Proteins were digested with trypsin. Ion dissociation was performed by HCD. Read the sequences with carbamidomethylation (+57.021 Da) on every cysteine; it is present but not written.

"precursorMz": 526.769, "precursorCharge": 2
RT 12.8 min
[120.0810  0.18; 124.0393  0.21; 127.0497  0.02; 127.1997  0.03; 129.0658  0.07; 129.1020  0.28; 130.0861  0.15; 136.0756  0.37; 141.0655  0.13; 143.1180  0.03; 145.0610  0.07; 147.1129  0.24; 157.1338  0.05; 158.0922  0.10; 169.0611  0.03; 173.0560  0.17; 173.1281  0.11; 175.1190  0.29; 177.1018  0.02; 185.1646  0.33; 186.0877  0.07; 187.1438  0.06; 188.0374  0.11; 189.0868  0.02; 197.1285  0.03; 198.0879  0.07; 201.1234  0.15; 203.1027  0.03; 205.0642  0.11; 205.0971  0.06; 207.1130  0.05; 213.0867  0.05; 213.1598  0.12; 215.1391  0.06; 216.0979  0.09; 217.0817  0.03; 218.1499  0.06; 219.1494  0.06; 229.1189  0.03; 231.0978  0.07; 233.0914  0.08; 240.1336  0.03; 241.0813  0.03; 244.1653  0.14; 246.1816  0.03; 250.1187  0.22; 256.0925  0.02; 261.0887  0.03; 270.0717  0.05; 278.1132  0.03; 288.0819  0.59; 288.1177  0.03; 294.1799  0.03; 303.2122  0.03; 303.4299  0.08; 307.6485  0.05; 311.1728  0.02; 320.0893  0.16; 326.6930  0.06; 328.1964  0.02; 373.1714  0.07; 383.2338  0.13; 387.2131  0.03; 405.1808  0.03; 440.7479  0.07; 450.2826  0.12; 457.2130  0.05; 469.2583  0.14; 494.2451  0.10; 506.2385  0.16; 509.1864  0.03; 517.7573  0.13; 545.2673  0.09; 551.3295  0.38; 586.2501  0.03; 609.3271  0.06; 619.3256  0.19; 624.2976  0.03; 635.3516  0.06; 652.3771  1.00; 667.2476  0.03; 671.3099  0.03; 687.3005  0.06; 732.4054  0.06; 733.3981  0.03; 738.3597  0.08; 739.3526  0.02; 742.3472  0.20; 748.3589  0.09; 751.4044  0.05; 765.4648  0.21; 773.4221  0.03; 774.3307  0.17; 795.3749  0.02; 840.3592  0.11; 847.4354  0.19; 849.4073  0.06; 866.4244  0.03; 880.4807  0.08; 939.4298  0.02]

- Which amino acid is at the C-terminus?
  R, arginine.

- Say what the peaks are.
  y1 +R	175.1190
y2 +K	303.2122
y3 +F	450.2826
y4 +T	551.3295
y5 +T	652.3771
y5^2+	326.6930
y6 +I	765.4648
y6^2+	383.2338
y7 +D	880.4807
y7^2+	440.7479
y8^2+ +G	469.2583
b2 +DG	173.0560
b3 +D	288.0819
y1-17	158.0922
y5-17	635.3516
b3-18	270.0717
a2	145.0610
Imm-F	120.0810

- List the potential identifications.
  DGDITTFKR
Match confidence: 90%

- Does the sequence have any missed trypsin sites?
  1 in total, after K8.

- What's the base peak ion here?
  At m/z 652.3771 the ion is y5, which denotes the last 5 residues (TTFKR), charge 1+.